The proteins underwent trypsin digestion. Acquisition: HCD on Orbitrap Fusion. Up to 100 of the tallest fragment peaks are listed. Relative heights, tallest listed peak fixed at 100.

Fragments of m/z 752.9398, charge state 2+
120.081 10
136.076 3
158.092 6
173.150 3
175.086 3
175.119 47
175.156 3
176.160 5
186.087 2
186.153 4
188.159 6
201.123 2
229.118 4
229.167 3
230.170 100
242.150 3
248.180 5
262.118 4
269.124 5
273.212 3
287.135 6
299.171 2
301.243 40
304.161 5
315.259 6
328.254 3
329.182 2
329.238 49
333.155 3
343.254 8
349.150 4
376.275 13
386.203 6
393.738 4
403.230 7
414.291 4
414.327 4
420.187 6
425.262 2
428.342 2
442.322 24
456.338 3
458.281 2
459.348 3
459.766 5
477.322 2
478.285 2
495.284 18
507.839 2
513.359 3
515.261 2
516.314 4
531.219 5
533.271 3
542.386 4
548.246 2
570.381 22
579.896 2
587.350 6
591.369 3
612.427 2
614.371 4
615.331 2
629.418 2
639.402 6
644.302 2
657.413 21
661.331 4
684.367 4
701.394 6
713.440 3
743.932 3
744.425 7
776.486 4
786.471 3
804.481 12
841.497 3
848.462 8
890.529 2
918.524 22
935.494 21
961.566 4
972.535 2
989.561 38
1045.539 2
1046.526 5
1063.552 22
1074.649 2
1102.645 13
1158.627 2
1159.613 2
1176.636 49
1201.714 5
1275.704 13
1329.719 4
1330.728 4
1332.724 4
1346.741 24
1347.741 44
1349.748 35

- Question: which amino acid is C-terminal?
  R, that is, arginine.

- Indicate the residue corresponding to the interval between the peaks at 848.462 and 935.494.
  Measured gap 87.032 versus residue mass 87.032: a match to serine (S).

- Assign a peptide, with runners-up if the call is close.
  (tmt)-VLQSFNAIVER
Confidence in the match: almost certain, 99%

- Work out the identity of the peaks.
  y1 (175.119) | y2 (304.161) | y3 (403.230) | y4 (516.314) | y5 (587.350) | y6 (701.394) | y7 (848.462) | y8 (935.494) | y9 (1063.552) | y10 (1176.636) | b1 (329.238) | b2 (442.322) | b3 (570.381) | b4 (657.413) | b5 (804.481) | b6 (918.524) | b7 (989.561) | b8 (1102.645) | b9 (1201.714) | y1-NH3 (158.092) | y2-NH3 (287.135) | y3-NH3 (386.203) | y6-NH3 (684.367) | y9-H2O (1045.539) | y9-NH3 (1046.526) | y10-H2O (1158.627) | y10-NH3 (1159.613) | b4-H2O (639.402) | b5-H2O (786.471) | b7-NH3 (972.535) | a1 (301.243) | a2 (414.327) | a3 (542.386) | a4 (629.418) | a5 (776.486) | a6 (890.529) | a7 (961.566) | a8 (1074.649) | precursor-H2O++ (743.932) | precursor-NH3++ (744.425) | internal NA (186.087) | internal VE-CO (201.123) | internal VE (229.118) | internal LQ (242.150) | internal FN (262.118) | internal NAI (299.171) | internal LQS (329.182) | internal FNA (333.155) | internal SFN (349.150) | internal SFNA (420.187) | Imm-F (120.081) | cleaved tag (230.170)

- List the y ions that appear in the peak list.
  y1, y2, y3, y4, y5, y6, y7, y8, y9 and y10.

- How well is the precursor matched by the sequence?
  The deviation from the calculated m/z of 752.9379 is +2.5 ppm.

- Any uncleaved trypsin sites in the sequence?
  No.

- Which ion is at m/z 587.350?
  m/z 587.350 = y5; the last 5 residues (AIVER), charge 1+.